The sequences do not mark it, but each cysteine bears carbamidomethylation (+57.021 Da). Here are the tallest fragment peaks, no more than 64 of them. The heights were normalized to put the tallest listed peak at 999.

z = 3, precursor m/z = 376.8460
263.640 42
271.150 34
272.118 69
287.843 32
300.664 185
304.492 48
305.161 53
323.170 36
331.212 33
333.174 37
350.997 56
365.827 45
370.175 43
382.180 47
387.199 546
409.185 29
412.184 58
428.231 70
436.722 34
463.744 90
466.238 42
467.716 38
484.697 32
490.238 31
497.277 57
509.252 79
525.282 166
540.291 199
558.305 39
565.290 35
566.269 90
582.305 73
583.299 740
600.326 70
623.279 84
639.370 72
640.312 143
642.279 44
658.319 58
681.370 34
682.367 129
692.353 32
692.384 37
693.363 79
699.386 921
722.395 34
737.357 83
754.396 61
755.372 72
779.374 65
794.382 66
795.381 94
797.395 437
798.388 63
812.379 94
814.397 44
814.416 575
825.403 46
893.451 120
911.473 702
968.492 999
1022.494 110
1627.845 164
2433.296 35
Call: CGPDVGRPDR
Confidence in the match: 99%
Mods: only the fixed ones; Calculated monoisotopic mass: 1127.5142 Da; Mass error: +1.8 ppm; Share of listed intensity explained: 66%; Backbone bonds with an ion: 6 of 9; Protein match: Transgelin (TAGLN, Q01995); Neutral mass: 1127.516 Da; Cleavage: one end was not made by the enzyme; Residues the ladder does not order: G6-R7, P8-R10
Peak assignments: y_3 = 387.199; y_5 = 600.326; y_5^2 = 300.664; y_6 = 699.386; y_7 = 814.416; y_8 = 911.473; y_9 = 968.492; y_3-NH3 = 370.175; y_4-H2O = 525.282; y_4-NH3^2 = 263.640; y_5-H2O = 582.305; y_5-NH3 = 583.299; y_6-NH3 = 682.367; y_7-NH3 = 797.395; y_8-H2O = 893.451

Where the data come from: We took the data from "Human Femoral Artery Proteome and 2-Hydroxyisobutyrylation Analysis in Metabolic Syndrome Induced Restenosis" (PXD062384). Material from Homo sapiens was analysed. Proteolysis was carried out with trypsin. The mass spectrometer was timsTOF Pro. Fragments with a clear isotope pattern were recalculated as singly charged ions.